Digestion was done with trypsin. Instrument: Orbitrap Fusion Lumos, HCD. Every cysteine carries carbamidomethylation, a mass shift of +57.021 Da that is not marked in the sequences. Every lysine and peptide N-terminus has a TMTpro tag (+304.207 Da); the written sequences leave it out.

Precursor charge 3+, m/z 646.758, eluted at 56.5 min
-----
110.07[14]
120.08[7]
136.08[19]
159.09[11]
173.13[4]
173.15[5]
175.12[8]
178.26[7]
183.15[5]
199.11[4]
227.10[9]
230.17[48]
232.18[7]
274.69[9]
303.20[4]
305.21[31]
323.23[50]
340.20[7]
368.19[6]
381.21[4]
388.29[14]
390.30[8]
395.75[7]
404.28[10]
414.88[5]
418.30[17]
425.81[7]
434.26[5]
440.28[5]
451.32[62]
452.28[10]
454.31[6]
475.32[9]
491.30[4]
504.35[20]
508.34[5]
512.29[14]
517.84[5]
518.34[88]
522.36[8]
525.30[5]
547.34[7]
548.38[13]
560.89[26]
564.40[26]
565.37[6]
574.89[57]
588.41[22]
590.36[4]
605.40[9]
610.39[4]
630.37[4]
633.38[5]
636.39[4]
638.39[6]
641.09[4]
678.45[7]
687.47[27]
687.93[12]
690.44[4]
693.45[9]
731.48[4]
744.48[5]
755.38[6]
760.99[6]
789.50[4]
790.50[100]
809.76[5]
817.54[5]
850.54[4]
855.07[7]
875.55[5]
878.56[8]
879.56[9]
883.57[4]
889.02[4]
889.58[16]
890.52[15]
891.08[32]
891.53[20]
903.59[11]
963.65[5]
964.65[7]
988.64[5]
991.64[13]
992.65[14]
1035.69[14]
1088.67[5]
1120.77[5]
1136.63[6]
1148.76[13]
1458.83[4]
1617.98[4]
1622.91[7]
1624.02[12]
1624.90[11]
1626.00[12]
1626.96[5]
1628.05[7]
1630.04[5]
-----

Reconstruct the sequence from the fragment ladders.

Precursor: m/z 646.758; charge: 3+; neutral mass: 1937.252 Da.

We read the y series from the C-terminus, starting from water plus a proton (19.018):
y1 451.32: +432.30 = K(+304.21)
y2 564.40: +113.08 = L/I
y3 693.45: +129.05 = E
y4 790.50: +97.05 = P
y5 903.59: +113.09 = L/I
y7 1088.67: +185.08 = tentatively A + N, or G + Q, order unknown
Last y ion to whole peptide (MH+): 849.59 = tentatively K(+304.21) + L/I, after taking off the terminal +304.21, order unknown

Reading the b ions from the N-terminus, with a proton (1.007) as the start:
b1 418.30: +417.29 = L/I with the terminal +304.21
b 1035.69: +617.39 = a stretch that the mass alone does not identify
b 1148.76: +113.07 = L/I

Given the precursor mass, the b ion at 418.30 and the y ion at 1088.67 break bonds that are 432.30 apart: K(+304.21)

These steps get as far as LK[185.08]LPELK, leaving the gaps open. Mass does not tell L from I, so L stands for either.

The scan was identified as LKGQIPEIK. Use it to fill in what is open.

The gap of 185.08 is GQ, calculated 185.080.
Peptide mass: 1937.250 Da (calculated).

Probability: 0.99
Ion assignments:
790.50: y(4)
518.34: b(4)++
451.32: y(1)
574.89: b(5)++
305.21: tag ion
564.40: y(2)
418.30: b(1)
1035.69: b(4)
1148.76: b(5)
687.93: b(7)++
903.59: y(5)
693.45: y(3)
390.30: a(1)
425.81: b(2)++
395.75: y(4)++
454.31: b(3)++
760.99: y(8)++
1088.67: y(7)
1120.77: a(5)
744.48: b(8)++
641.09: p-NH3+++
731.48: internal-KGQI